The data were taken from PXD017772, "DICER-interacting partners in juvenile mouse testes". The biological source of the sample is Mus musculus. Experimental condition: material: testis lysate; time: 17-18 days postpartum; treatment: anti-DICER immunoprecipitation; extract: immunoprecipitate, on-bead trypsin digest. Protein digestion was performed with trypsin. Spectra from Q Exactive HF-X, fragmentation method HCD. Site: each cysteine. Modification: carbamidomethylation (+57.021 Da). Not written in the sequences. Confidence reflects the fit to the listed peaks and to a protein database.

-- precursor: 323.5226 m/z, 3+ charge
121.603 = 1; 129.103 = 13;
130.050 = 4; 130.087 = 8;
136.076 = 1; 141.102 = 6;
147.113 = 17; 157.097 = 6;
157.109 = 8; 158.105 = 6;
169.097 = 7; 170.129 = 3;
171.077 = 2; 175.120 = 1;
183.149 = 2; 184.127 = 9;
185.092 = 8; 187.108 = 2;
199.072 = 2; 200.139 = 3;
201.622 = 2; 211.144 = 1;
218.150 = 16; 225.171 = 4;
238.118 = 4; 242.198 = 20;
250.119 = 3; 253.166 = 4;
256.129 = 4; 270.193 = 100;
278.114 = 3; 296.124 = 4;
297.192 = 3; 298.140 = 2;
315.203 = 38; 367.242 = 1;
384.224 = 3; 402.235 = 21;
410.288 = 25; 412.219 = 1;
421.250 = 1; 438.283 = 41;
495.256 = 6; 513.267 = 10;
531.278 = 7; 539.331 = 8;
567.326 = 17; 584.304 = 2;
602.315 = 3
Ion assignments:
| m/z | ion |
|---|---|
| 147.113 | y1 +K |
| 218.150 | y2 +A |
| 315.203 | y3 +P |
| 158.105 | y3 2+ |
| 402.235 | y4 +S |
| 201.622 | y4 2+ |
| 531.278 | y5 +E |
| 602.315 | y6 +A |
| 270.193 | b2 +RL |
| 367.242 | b3 +P |
| 184.127 | b3 2+ |
| 438.283 | b4 +A |
| 567.326 | b5 +E |
| 129.103 | y1-H2O |
| 130.087 | y1-NH3 |
| 200.139 | y2-H2O |
| 297.192 | y3-H2O |
| 384.224 | y4-H2O |
| 513.267 | y5-H2O |
| 584.304 | y6-H2O |
| 253.166 | b2-NH3 |
| 175.120 | b3-H2O 2+ |
| 242.198 | a2 |
| 410.288 | a4 |
| 539.331 | a5 |
| 141.102 | int(PA-CO) |
| 157.097 | int(SP-CO) |
| 169.097 | int(PA) |
| 183.149 | int(LP-CO) |
| 185.092 | int(SP) |
| 211.144 | int(LP) |
| 238.118 | int(SPA-H2O) |
| 256.129 | int(SPA) |
| 298.140 | int(PAE) |
Proposed sequence: RLPAESPAK
Assignment confidence: 99%
Chemical formula: C42H73N13O13
Calculated mass: 967.5451 Da
Matched intensity: 90%
Protein match: Endoribonuclease Dicer (Dicer1, Q8R418)
Position in protein: 1155-1163
Organism: Mus musculus
Stretches of unproven order: R1-L2